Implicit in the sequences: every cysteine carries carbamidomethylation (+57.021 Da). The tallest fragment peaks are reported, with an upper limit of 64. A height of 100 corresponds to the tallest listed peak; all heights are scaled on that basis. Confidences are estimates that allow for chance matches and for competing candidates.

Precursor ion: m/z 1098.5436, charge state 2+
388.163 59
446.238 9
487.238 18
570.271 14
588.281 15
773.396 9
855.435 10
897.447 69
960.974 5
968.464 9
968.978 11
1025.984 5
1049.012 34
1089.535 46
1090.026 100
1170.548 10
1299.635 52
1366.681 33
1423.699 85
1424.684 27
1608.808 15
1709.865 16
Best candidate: VCQVTGKGPVTGN(+0.98)NISHANNK
Confidence: 98%
Other contenders: nothing close
Modifications: deamidation on N13; Elemental formula: C90H150N30O32S; Monoisotopic mass: 2195.0753 Da; Precursor mass error: -1.2 ppm; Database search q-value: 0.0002; From protein: Large ribosomal subunit protein bL28 (rpmB, Q88C99); Residues: 4-24; Taxon: Pseudomonas putida; Measured neutral mass: 2195.073 Da; Order taken from the database: G6-K7, P9-V10, T11-N13, N14-H17, A18-N19, N20-K21
Assigned peaks:
- precursor-NH3^2, 1090.03
- y_14, 1423.70
- y_8, 897.45
- b_3, 388.16
- b_13, 1299.64
- precursor-H2O^2, 1089.54
- y_20^2, 1049.01
- y_13, 1366.68
- b_4, 487.24
- y_17, 1709.87
- b_5, 588.28
- y_16, 1608.81
- b_5-H2O, 570.27
- y_19^2, 968.98
- y_11, 1170.55
- y_17^2, 855.44
- y_4, 446.24
- b_19^2, 968.46
- b_7, 773.40

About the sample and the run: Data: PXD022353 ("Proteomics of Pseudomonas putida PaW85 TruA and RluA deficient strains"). Sample source (organism): Pseudomonas putida KT2440. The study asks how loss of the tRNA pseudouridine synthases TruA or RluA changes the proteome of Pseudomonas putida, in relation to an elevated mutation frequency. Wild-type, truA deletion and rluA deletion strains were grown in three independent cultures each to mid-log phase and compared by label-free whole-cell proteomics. Conditions of this sample: strain: PaW85 (KT2440 isogenic); material: whole cells; genotype: truA deletion; medium: M9 glucose + casamino acids; time: mid-log phase. Proteins were cut into peptides with trypsin. Note that the instrument was LTQ Orbitrap XL.